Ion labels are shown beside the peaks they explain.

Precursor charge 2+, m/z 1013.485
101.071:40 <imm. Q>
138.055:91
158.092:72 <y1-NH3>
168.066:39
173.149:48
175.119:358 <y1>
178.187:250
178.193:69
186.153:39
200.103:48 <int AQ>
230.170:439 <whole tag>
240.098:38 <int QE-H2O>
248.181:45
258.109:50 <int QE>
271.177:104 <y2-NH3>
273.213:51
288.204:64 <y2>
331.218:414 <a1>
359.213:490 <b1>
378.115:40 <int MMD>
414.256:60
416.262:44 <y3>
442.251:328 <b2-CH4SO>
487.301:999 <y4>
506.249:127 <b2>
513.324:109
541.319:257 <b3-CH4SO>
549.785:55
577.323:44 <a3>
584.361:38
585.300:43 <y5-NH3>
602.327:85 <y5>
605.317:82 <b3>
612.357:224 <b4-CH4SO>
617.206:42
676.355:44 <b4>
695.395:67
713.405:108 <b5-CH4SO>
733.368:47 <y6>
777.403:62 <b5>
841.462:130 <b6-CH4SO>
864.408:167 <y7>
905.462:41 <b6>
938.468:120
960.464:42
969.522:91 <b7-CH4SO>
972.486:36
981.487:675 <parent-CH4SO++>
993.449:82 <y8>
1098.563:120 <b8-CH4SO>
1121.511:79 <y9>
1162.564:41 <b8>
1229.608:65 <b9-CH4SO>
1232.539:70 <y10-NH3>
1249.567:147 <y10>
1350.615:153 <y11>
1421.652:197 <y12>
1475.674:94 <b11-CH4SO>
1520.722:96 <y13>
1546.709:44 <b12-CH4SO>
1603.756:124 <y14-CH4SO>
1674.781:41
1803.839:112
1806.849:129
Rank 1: (+229.16)-EM(+15.99)VATQQEMMDAQLR - 99%
Elemental formula: C79[13C]4H141N22[15N]O29S3
Protein match: NADH dehydrogenase [ubiquinone] 1 beta subcomplex subunit 7 (NDUFB7, P17568)
Observed mass: 2024.955 Da
Residues the ladder does not order: none

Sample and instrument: The sample under study is from Homo sapiens. Proteolysis: trypsin. Mass spectrometer: Q Exactive. Fragmentation method: HCD.